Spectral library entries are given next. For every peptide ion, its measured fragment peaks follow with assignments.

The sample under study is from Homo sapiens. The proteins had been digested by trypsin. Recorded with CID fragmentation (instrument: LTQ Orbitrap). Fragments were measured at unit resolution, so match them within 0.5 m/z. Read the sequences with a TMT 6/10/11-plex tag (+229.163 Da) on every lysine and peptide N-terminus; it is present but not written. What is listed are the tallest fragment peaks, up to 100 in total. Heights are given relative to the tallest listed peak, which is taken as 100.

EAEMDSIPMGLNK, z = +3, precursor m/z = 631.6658
229.1 1
286.2 3
376.3 5 y1+
377.2 1 y1+ iso1
399.1 2
436.3 12 y6-NH3++ or y6-H2O++
437.5 3
438.2 3
445.0 100 y6++
447.0 3
489.3 2
490.3 13 y2+
491.5 4
494.5 23 b7-H2O++
503.5 8
513.2 2
514.3 1
534.3 1
546.0 19
547.2 1
552.0 4
555.0 2
603.4 4 y3+
604.3 1 y3+ iso1
617.3 1
620.1 1
621.2 2
623.0 1
625.8 2
646.2 7
660.4 6 y4+
661.6 2 y4+ iso1
702.7 18 b11++
729.4 1
739.4 4
740.4 2
759.4 1
777.1 4
791.4 1
805.4 1
871.3 2
874.3 8 b6-H2O+
875.3 4 b6-H2O+ iso1
876.4 1
888.5 22 y6+
889.7 18
892.3 4 b6+
893.4 3 b6+ iso1
894.3 1
987.5 3 b7-H2O+
988.4 2 b7-H2O+ iso1
1005.4 33 b7+
1006.4 25 b7+ iso1
1007.5 10
1017.5 1
Certainty: 99%

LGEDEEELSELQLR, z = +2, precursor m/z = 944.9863
315.1 4 a1+
343.3 8 b1+
381.5 2
400.1 4 b2+
467.0 2
495.3 2
501.2 4
529.3 51 y4+ or b3+
530.3 5
547.1 4
572.1 3
607.2 3
643.1 2
644.3 74 b4+
645.5 6
658.4 5 y5+
671.7 5
745.3 11 y6+ or a5+
746.2 2
756.2 2
773.2 12
773.9 3
791.5 2
827.9 2
858.5 46 y7+
874.3 2
878.7 2
883.1 2
900.3 3
902.4 18 b6+
903.1 4
905.1 3
916.9 2
920.7 2
922.3 6
923.1 3
924.1 6
927.3 5
930.0 2
930.8 2
933.8 3
936.0 22 parent-H2O++
936.9 6
965.8 2
969.3 3
971.2 2
984.4 3
987.7 21 y8+
988.9 2
991.5 4
1015.5 3
1030.3 2
1031.4 43 b7+
1032.5 6 b7+ iso1
1064.1 2
1080.4 2
1084.0 2
1098.3 5
1116.6 23 y9+
1117.5 4 y9+ iso1
1118.4 3
1126.6 3 b8-H2O+
1144.6 24 b8+
1145.6 3 b8+ iso1
1170.6 2
1201.7 2
1213.6 6 b9-H2O+
1227.6 17 y10-H2O+
1228.7 3 y10-H2O+ iso1
1230.6 2
1231.5 10 b9+
1245.5 100 y10+
1246.6 14 y10+ iso1
1247.7 3
1251.7 3
1325.5 3
1332.8 3
1342.5 14 b10-H2O+ or y11-H2O+
1343.4 4
1360.7 61 y11+
1361.7 7 y11+ iso1
1362.3 3
1471.6 2
1473.6 12 b11+
1474.7 3 b11+ iso1
1489.6 4 y12+
1546.7 33 y13+
1547.6 8 y13+ iso1
1573.7 2
1601.7 12 b12+
1602.5 2 b12+ iso1
1659.7 7
1660.7 5
1713.8 7
1714.7 13 b13+
1715.6 6 b13+ iso1
1730.6 26
1731.8 38
1732.8 9
1733.9 3
Certainty: 99%

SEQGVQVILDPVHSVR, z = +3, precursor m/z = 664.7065
228.1 2
249.6 3 y4++
285.1 2
316.3 4
334.1 2
342.8 4
347.7 27 y6++
348.8 2
351.8 10
356.5 2
357.2 4
361.2 7 y3+
365.8 38 b5++
374.3 2
398.1 2
405.3 6 y7++
429.9 30 b6++
446.3 2
457.0 2
461.9 8 y8++
465.4 4
478.7 2
479.5 100 b7++
498.2 12 y4+
499.1 2 y4+ iso1
513.9 2
518.6 15 y9++
526.9 2
536.0 19 b8++
537.1 2
551.2 2
568.3 10
574.1 5
590.2 2
592.5 3
597.4 3 y5+
623.1 5
623.8 5
630.4 2
631.3 28 b4+
632.3 12 b4+ iso1
633.3 3
635.3 5
638.0 3
642.8 2
647.3 2
653.4 6
656.3 6
658.8 6
693.4 3
694.4 61 y6+
695.4 30 y6+ iso1
696.4 3
697.1 2
702.3 2
713.0 2
730.3 25 b5+
731.4 11 b5+ iso1
732.4 3
765.8 2
792.1 3
802.5 2
803.4 2
809.3 44 y7+
810.3 24 y7+ iso1
811.5 5
816.6 5 b13++
817.4 3
858.4 33 b6+
859.4 21 b6+ iso1
860.4 6
900.5 3
901.3 5
902.3 5
903.0 2
909.9 5
913.4 3
914.5 4
918.5 2
922.5 43 y8+
923.4 32 y8+ iso1
924.3 9
925.0 2
957.5 37 b7+
958.4 19 b7+ iso1
959.3 5
1035.6 18 y9+
1036.5 12 y9+ iso1
1037.7 3
1070.6 7 b8+
1071.5 4 b8+ iso1
1134.6 6 y10+
1135.7 6
1136.7 2
1183.7 3 b9+
1184.6 3 b9+ iso1
1263.6 2
1298.6 7 b10+
1299.6 8
1300.4 3
Certainty: 99%